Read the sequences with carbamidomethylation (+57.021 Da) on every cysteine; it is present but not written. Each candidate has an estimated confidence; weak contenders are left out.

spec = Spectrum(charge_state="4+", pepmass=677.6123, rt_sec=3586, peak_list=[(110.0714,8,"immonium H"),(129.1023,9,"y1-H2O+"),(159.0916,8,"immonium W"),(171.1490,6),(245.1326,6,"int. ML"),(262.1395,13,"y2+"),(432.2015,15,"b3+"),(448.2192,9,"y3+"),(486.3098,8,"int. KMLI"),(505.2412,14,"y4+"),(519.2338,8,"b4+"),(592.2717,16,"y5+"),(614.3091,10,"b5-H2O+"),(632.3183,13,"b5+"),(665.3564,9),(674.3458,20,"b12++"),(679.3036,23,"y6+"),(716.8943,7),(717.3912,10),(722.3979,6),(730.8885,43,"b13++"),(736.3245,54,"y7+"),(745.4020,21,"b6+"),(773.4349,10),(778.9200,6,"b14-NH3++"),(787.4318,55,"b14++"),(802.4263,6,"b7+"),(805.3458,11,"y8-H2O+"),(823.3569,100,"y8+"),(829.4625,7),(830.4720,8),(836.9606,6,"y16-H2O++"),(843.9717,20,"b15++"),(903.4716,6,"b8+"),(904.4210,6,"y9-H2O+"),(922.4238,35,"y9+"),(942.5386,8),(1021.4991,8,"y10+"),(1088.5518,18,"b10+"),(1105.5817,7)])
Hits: {"FFHSLLGTNAKMLIIVVSGSSGWDK": "near certain, 99%"}
Modifications: none; Chemical formula: C125H195N31O34S; Precursor error: -0.1 ppm; Intensity explained: 88%; Bond coverage: 19 of 24; Taxon: Homo sapiens

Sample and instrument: The analysed material came from Homo sapiens. The protease here was trypsin. The method of fragmentation was HCD.